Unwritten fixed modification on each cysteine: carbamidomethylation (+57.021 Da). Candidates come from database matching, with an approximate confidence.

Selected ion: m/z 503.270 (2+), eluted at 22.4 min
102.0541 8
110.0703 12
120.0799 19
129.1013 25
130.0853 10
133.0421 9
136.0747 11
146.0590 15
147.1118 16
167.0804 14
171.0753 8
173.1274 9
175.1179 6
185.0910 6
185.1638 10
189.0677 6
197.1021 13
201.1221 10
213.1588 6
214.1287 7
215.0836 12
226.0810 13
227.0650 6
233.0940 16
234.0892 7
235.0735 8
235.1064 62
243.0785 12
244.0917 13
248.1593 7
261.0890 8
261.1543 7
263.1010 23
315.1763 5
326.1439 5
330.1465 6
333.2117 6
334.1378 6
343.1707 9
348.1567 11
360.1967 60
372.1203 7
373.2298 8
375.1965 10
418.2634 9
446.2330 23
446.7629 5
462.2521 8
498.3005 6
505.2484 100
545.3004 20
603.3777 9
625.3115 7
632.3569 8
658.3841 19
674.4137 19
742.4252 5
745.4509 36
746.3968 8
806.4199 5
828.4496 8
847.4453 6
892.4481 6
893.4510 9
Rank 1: ISM(+15.99)LVANNK - confident
Monoisotopic mass: 1004.5325 Da
Bonds covered: 8 of 8
Measured neutral mass: 1004.525 Da
Order taken from the database: none
Ions assigned: 129.10 [y1-H2O] | 446.23 [y4] | 545.30 [y5] | 658.38 [y6] | 147.11 [y1] | 348.16 [b3] | 130.09 [y1-NH3] | 375.20 [y3] | 201.12 [b2] | 173.13 [a2] | 828.45 [y8-CH4SO] | 261.15 [y2] | 330.15 [b3-H2O] | 892.45 [y8]

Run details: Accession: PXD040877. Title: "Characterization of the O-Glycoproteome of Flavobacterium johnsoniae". Sample origin: Flavobacterium johnsoniae UW101. Experimental condition: strain: UW101; material: soluble fraction; extract: SDS-PAGE gel bands, trypsin digest. Proteins were subjected to digestion with trypsin. Source instrument: Orbitrap Fusion Lumos.